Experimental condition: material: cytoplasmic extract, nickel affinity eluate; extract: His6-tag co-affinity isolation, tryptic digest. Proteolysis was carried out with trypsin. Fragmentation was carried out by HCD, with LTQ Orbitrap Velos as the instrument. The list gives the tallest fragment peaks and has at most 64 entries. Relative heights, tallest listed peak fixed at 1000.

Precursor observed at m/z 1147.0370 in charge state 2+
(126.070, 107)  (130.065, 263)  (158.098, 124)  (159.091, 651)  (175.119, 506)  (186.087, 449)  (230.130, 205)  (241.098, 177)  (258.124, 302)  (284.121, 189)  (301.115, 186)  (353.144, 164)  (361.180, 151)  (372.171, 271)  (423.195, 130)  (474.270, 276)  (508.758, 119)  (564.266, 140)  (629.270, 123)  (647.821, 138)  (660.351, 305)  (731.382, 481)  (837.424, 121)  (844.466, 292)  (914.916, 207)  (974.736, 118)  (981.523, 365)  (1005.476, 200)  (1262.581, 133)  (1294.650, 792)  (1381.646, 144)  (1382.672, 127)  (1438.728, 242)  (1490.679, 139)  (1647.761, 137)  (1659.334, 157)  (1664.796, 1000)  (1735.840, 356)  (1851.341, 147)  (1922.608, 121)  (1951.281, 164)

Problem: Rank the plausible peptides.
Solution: WANADAPEGSPSEHLAWLADR
ID confidence: confident, 99%

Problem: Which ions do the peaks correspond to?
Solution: [(159.091, "W immonium"), (175.119, "y(1)"), (186.087, "internal-AN"), (230.130, "a(2)"), (258.124, "b(2)"), (284.121, "internal-DAP"), (301.115, "internal-NAD"), (361.180, "y(3)"), (372.171, "b(3)"), (474.270, "y(4)"), (629.270, "b(6)"), (647.821, "y(11) 2+"), (660.351, "y(5)"), (731.382, "y(6)"), (844.466, "y(7)"), (981.523, "y(8)"), (1294.650, "y(11)"), (1438.728, "y(13)"), (1647.761, "y(15)-NH3"), (1664.796, "y(15)"), (1735.840, "y(16)")]

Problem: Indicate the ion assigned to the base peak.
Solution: m/z 1664.796 corresponds to y(15), i.e. the last 15 residues (PEGSPSEHLAWLADR), charge 1+.